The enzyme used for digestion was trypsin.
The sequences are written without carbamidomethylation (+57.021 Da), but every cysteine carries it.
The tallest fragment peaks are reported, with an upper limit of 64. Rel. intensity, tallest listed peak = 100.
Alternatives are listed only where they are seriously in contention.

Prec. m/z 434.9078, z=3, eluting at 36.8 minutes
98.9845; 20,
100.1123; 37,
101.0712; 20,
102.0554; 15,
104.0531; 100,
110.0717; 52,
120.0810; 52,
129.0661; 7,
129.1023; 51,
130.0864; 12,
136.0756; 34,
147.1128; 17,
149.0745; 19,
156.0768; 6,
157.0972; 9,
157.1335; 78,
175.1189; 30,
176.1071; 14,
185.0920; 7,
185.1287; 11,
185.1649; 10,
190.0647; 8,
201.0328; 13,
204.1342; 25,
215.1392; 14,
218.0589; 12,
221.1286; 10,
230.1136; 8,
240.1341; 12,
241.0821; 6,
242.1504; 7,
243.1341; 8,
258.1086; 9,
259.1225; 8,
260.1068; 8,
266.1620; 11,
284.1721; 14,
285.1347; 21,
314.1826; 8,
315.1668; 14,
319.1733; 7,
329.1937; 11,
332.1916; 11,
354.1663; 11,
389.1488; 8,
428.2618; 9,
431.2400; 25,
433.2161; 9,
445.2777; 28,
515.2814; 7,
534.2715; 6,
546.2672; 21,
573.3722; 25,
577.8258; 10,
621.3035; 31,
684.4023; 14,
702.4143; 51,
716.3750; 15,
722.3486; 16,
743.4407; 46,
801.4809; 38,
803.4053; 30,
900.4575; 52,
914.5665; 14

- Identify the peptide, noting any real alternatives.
  MQELVEKLQGK
Confidence: 0.99

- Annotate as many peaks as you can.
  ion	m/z
immonium Q	101.0712
immonium E	102.0554
immonium M	104.0531
y1-H2O	129.1023
y1-NH3	130.0864
y1	147.1128
y2	204.1342
b2	260.1068
y3-H2O	314.1826
y3-NH3	315.1668
y3	332.1916
b3	389.1488
y4	445.2777
y5	573.3722
y10-NH3++	577.8258
y6-H2O	684.4023
y6	702.4143
y7	801.4809
y8	914.5665

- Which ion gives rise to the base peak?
  Assignment for m/z 104.0531: immonium M, i.e. the immonium ion of methionine.

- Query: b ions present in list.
  b2 and b3.

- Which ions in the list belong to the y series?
  y1, y2, y3, y4, y5, y6, y7 and y8.